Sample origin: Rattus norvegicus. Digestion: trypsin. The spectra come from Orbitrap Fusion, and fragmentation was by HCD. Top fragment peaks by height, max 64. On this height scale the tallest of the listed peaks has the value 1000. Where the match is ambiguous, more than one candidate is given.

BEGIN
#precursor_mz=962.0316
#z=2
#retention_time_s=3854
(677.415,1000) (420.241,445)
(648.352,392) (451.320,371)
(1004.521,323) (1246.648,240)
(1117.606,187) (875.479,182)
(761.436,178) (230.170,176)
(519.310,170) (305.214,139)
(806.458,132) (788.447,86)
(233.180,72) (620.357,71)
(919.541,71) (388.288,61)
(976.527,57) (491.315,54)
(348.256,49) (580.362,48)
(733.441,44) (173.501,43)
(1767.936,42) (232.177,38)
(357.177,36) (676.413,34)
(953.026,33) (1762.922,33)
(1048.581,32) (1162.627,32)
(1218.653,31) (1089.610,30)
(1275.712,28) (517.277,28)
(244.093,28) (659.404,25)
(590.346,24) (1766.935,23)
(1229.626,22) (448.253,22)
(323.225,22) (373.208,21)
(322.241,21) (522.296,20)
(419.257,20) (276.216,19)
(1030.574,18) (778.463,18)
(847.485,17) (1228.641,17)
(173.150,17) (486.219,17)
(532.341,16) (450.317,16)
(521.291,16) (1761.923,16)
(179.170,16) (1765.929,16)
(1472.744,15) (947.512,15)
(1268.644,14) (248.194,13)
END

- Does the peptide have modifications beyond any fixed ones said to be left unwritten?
  Reportable modification: yes; a TMTpro tag on the N-terminus and a TMTpro tag on K11.

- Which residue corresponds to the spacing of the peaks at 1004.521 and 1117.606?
  Measured gap 113.085 versus residue mass 113.084: a match to leucine or isoleucine (L/I).

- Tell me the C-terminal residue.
  K = lysine.

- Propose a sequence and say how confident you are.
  {"[+304.2071]-DVELNELEPEK[+304.2071]": 0.99}

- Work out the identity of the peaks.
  [(677.415, "y3"), (420.241, "b1"), (648.352, "b3"), (451.320, "y1"), (1004.521, "b6"), (1246.648, "b8"), (1117.606, "b7"), (875.479, "b5"), (761.436, "b4"), (519.310, "b2"), (305.214, "intact tag"), (806.458, "y4"), (788.447, "y4-H2O"), (620.357, "a3"), (919.541, "y5"), (976.527, "a6"), (491.315, "a2"), (580.362, "y2"), (733.441, "a4"), (357.177, "internal-ELN"), (953.026, "parent-H2O²⁺"), (1048.581, "y6"), (1162.627, "y7"), (1218.653, "a8"), (1089.610, "a7"), (1275.712, "y8"), (244.093, "internal-NE"), (659.404, "y3-H2O"), (1229.626, "b8-NH3"), (1030.574, "y6-H2O"), (847.485, "a5"), (1228.641, "b8-H2O"), (486.219, "internal-ELNE"), (1472.744, "b10")]